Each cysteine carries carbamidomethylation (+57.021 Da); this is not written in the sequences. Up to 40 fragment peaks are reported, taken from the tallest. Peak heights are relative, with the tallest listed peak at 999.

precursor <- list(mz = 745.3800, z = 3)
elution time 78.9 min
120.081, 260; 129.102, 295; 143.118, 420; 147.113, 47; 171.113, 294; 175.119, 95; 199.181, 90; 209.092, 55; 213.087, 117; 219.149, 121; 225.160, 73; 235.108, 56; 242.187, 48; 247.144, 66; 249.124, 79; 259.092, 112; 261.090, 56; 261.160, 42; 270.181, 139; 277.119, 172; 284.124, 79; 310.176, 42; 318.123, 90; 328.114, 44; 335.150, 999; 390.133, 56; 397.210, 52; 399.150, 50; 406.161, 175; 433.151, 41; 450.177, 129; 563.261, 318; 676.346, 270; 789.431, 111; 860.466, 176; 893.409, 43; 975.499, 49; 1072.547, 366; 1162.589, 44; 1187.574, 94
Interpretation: GIVFEEMLKDPDALILDCR (99%)
Modifications: only the fixed ones
Elemental formula: C98H160N24O31S2
Monoisotopic mass: 2233.1123 Da
Precursor mass error: +2.6 ppm
Matched intensity: 87%
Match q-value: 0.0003
Protein: Rhodanese-like domain protein (TDE_0839, Q73PG0)
Position in protein: 134-152
Organism: Treponema denticola
Measured neutral mass: 2233.118 Da
Residues whose order the peaks leave open: G1-I2, F4-K9
Identified fragments: 335.15 -> y2, 143.12 -> a2, 1072.55 -> y9, 563.26 -> y4, 171.11 -> b2, 676.35 -> y5, 120.08 -> Imm-F, 860.47 -> y7, 406.16 -> FEE internal, 277.12 -> FE internal, 270.18 -> b3, 450.18 -> y3, 219.15 -> VF-CO internal, 213.09 -> DP internal, 259.09 -> EE internal, 789.43 -> y6, 175.12 -> y1, 1187.57 -> y10, 318.12 -> y2-NH3, 284.12 -> PDA internal, 249.12 -> FE-CO internal, 247.14 -> VF internal, 261.09 -> EM internal, 390.13 -> EEM internal, 397.21 -> PDAL internal, 399.15 -> DPDA internal, 975.50 -> y8, 242.19 -> a3, 328.11 -> DPD internal, 1162.59 -> b10, 433.15 -> y3-NH3

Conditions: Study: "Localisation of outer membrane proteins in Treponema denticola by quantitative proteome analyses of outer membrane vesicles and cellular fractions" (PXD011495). Sample species: Treponema denticola ATCC 35405. Sample conditions: strain: ATCC 35405. Proteins were subjected to digestion with trypsin. Instrument: Q Exactive (fragmentation by HCD).